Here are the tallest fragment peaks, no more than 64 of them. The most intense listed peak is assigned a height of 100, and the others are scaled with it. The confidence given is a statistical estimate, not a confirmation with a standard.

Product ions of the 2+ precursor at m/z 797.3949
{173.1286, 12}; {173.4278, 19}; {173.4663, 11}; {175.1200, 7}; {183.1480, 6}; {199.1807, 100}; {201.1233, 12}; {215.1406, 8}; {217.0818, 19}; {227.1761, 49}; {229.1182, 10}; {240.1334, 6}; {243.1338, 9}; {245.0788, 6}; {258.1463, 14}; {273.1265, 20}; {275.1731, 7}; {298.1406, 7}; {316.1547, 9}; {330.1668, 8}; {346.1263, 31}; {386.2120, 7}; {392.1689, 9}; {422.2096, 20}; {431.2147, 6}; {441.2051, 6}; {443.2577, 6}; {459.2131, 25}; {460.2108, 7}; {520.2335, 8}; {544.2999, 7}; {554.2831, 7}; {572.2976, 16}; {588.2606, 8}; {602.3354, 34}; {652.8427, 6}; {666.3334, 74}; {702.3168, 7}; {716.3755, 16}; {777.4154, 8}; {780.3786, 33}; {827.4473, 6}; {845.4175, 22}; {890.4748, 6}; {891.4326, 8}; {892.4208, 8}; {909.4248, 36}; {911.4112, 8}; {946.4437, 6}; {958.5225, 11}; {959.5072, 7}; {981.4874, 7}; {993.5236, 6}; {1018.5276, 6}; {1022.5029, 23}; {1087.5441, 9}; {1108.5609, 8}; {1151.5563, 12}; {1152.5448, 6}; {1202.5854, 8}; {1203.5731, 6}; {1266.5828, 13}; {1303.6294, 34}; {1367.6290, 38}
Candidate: IITDEIENPFM(+15.99)QK - confident, 99%
Elemental formula: C70H112N16O24S; Monoisotopic mass: 1592.7756 Da; Explained intensity: 70%; Bonds covered: 9 of 12; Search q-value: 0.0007; Source protein: arsenite-transporting ATPase (HMPREF0397_1651, D5REL6); Position in protein: 246-258; Measured neutral mass: 1592.775 Da
Peak annotations:
a2: 199.1807
int IT: 215.1406
int TD: 217.0818
b2: 227.1761
int EI: 243.1338
int DE: 245.0788
y2-NH3: 258.1463
y2: 275.1731
int ITD: 330.1668
int TDE: 346.1263
int PFM(+15.99): 392.1689
y3: 422.2096
b4: 443.2577
int ITDE: 459.2131
a5: 544.2999
b5-H2O: 554.2831
b5: 572.2976
y5-CH4SO: 602.3354
y5: 666.3334
y6-CH4SO: 716.3755
y6: 780.3786
y7-CH4SO: 845.4175
y7: 909.4248
y8: 1022.5029
y9: 1151.5563
y10-CH4SO: 1202.5854
y10: 1266.5828
y11-CH4SO: 1303.6294
y11: 1367.6290

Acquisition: This one is from Fusobacterium nucleatum subsp. nucleatum ATCC 23726. Digestion of the proteins employed trypsin. Instrument and fragmentation method: Orbitrap Fusion, HCD.